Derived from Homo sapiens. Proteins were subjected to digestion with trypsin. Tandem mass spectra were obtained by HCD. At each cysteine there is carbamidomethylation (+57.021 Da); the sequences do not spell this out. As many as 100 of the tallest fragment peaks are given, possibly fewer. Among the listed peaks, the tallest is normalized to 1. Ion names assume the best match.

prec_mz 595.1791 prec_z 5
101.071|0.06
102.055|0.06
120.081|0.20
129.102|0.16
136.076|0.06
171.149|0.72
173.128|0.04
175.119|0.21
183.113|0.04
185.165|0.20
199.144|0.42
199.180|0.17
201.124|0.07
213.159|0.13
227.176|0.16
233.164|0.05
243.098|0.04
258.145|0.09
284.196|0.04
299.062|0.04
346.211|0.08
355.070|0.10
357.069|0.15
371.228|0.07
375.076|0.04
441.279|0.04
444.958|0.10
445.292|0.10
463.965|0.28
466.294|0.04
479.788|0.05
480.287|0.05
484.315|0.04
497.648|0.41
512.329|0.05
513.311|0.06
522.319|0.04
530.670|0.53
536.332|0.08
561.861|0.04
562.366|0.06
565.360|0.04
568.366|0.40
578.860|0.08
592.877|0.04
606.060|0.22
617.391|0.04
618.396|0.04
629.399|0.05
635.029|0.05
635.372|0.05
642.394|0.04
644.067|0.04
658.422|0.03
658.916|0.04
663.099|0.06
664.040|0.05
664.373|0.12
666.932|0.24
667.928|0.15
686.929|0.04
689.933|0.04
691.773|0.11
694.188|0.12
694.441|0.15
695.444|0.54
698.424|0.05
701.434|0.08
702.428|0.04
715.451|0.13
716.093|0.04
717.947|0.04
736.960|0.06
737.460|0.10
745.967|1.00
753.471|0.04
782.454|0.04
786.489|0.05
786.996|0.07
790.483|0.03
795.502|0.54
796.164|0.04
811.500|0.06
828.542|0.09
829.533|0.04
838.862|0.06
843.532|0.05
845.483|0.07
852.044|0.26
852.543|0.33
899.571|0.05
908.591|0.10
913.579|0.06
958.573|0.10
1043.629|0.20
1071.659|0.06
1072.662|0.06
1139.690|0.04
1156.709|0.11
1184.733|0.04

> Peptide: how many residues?
It contains 27 residues.

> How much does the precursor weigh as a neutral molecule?
Result 2970.859 Da; calc: (m/z − 1.00728) × 5.

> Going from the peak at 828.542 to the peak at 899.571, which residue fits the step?
A difference of 71.029 is observed; it matches alanine (A), residue mass 71.037.

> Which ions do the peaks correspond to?
175.12 y(1) | 512.33 y(8)++ | 561.86 y(9)++ | 666.93 y(11)++ | 444.96 y(11)+++ | 695.44 y(12)++ | 463.97 y(12)+++ | 745.97 y(13)++ | 497.65 y(13)+++ | 795.50 y(14)++ | 530.67 y(14)+++ | 852.04 y(15)++ | 568.37 y(15)+++ | 908.59 y(16)++ | 606.06 y(16)+++ | 691.77 y(19)+++ | 199.14 b(2) | 346.21 b(3) | 715.45 b(6) | 828.54 b(7) | 899.57 b(8) | 1043.63 b(10) | 522.32 b(10)++ | 1156.71 b(11) | 578.86 b(11)++ | 843.53 b(24)+++ | 658.42 y(11)-NH3++ | 686.93 y(12)-NH3++ | 736.96 y(13)-H2O++ | 737.46 y(13)-NH3++ | 787.00 y(14)-NH3++ | 1184.73 y(22)-NH3++ | 698.42 b(6)-NH3 | 513.31 b(10)-H2O++ | 1139.69 b(11)-NH3 | 171.15 a(2) | 173.13 VT-CO internal | 183.11 VT-H2O internal | 185.17 LV-CO internal | 199.18 LL-CO internal | 201.12 VT internal | 213.16 LV internal | 227.18 LL internal | 258.15 SGL internal | 284.20 GLL internal | 371.23 SGLL internal | 441.28 KQLA internal | 101.07 imm Q | 120.08 imm F | 445.29 y(11)+++ 13C | 562.37 y(9)++ 13C | 852.54 y(15)++ 13C

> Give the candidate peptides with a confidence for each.
VVFLKQLASGLLLVTGPLVLNRVPLRR
ID confidence: 99%

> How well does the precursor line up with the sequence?
The calculated value is m/z 595.1790, and the resulting error is +0.2 ppm.

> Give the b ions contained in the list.
b2, b3, b6, b7, b8, b10, b11 and b24.